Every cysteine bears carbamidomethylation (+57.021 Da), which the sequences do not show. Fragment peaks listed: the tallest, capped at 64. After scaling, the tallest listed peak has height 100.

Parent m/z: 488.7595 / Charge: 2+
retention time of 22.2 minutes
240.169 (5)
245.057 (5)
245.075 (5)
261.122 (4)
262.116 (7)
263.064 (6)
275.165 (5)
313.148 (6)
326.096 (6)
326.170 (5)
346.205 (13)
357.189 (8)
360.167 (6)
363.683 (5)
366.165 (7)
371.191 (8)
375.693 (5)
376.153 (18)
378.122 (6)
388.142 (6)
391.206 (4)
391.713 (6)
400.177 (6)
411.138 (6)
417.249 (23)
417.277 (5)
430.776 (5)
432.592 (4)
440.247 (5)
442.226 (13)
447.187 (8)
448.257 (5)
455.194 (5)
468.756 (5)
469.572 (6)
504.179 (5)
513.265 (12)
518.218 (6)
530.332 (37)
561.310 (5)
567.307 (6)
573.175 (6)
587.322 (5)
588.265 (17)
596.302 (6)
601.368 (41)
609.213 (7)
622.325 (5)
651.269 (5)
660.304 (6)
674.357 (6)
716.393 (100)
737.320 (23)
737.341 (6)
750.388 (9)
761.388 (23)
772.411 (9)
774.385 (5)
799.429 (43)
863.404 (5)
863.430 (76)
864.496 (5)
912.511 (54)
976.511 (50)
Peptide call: LM[Oxidation]DALAAAGK (prob. 99%)
Molecular formula: C41H73N11O14S | Error: -1.5 ppm | Matched intensity: 51% | Bonds covered: 6 of 9 | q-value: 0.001 | Cleavage: one end was not made by the enzyme | Order taken from the database: A7-K10
Fragment matches: 261.12 b2, 346.21 y4, 371.19 DALA internal, 376.15 b3, 417.25 y5, 447.19 b4, 530.33 y6, 601.37 y7, 716.39 y8, 799.43 y9-CH4SO, 863.43 y9, 976.51 precursor

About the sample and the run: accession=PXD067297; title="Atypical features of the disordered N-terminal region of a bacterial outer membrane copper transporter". Species sampled: Caulobacter vibrioides NA1000. Sample conditions: strain: NA1000; medium: PYE. The protease here was trypsin. Mass spectrometer used: timsTOF Pro.